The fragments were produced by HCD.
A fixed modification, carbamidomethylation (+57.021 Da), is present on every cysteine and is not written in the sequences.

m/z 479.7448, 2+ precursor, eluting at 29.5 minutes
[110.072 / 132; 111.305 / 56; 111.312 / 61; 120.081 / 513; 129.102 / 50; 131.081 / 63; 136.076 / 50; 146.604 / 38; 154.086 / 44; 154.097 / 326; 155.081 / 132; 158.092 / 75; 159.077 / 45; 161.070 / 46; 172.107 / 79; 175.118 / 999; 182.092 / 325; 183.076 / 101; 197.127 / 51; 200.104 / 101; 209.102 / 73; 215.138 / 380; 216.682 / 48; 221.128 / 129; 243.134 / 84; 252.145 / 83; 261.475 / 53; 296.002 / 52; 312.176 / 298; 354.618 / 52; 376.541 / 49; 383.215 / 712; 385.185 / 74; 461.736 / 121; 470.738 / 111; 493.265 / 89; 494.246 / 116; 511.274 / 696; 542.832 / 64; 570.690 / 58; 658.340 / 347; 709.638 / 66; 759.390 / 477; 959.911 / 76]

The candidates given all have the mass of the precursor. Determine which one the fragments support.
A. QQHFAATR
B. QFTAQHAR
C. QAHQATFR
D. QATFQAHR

Best fit: D

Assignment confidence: 99%
Ion assignments: 175.118 -> y1+, 312.176 -> y2+, 383.215 -> y3+, 511.274 -> y4+, 658.340 -> y5+, 759.390 -> y6+, 200.104 -> b2+, 158.092 -> y1-NH3+, 493.265 -> y4-H2O+, 494.246 -> y4-NH3+, 182.092 -> b2-H2O+, 183.076 -> b2-NH3+, 172.107 -> a2+, 470.738 -> precursor-H2O++, 209.102 -> internal AH, 110.072 -> imm H, 120.081 -> imm F